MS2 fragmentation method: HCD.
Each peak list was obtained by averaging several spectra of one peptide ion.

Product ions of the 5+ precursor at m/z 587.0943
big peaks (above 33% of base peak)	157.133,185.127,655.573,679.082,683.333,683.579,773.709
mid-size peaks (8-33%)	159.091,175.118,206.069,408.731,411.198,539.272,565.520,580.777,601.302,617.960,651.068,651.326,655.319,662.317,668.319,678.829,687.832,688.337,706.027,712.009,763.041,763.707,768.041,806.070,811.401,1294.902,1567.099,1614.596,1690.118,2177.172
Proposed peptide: ALEWLADIWW(ox)DDK(ox)KHYNPSLKDR [unlikely]; or ALEW(ox)LADIWWDDK(ox)KHYNPSLKDR [unlikely]; or ALEWLADIW(ox)WDDK(ox)KHYNPSLKDR [unlikely]; or ALEWLADIWWDDK(ox)KH(ox)YNPSLKDR [unlikely]
The site of the modification is ambiguous.
Peak labels, assuming the first: {"157.133": "a(2)", "159.091": "immonium W", "175.118": "y(1)", "185.127": "b(2)", "773.709": "y(18)+++", "811.401": "y(19)+++"}